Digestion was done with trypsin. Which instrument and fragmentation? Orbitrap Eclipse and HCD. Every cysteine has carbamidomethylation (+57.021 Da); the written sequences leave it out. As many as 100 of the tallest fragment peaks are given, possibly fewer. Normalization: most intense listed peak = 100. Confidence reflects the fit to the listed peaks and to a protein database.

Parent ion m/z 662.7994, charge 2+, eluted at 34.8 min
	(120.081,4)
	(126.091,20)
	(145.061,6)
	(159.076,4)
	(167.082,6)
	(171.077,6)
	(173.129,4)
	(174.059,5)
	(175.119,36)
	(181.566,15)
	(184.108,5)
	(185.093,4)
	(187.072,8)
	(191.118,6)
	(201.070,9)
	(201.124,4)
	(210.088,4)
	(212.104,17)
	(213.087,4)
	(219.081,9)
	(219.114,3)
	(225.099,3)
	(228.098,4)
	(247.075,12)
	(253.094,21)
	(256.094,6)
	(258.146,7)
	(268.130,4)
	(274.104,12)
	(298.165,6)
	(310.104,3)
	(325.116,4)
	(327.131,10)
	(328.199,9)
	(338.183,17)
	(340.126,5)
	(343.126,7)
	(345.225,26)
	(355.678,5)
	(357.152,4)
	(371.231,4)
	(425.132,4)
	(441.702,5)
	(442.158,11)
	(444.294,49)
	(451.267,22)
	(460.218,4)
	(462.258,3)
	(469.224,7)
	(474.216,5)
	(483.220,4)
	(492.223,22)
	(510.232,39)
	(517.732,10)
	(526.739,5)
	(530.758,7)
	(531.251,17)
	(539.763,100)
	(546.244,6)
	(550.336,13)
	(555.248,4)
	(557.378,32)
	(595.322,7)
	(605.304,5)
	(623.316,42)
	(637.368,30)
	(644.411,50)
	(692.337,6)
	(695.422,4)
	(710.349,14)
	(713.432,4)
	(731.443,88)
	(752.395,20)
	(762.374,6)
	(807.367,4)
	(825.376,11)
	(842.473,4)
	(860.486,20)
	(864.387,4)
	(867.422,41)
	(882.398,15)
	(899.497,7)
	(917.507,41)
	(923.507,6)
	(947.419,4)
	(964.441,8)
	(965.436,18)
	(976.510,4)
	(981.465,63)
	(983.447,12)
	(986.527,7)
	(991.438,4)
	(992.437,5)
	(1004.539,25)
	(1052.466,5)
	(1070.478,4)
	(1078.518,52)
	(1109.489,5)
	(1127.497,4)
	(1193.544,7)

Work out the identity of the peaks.
175.119 → y1+
338.183 → y2+
451.267 → y3+
550.336 → y4+
637.368 → y5+
752.395 → y6+
867.422 → y7+
981.465 → y8+
1078.518 → y9+
539.763 → y9++
1193.544 → y10+
247.075 → b2+
964.441 → y8-NH3+
530.758 → y9-H2O++
531.251 → y9-NH3++
219.081 → a2+
327.131 → int(DPN)
442.158 → int(DPND)

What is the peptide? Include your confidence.
MDPNDDSVIYR
Certainty: very strong, 99%

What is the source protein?
Very long-chain fatty acid transport protein (FAT1, P38225), residues 437 to 447.

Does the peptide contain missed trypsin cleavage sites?
No, none.

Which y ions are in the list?
y1, y2, y3, y4, y5, y6, y7, y8, y9 and y10.

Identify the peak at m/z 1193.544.
That's y10+ at m/z 1193.544, in other words the last 10 residues (DPNDDSVIYR), charge 1+.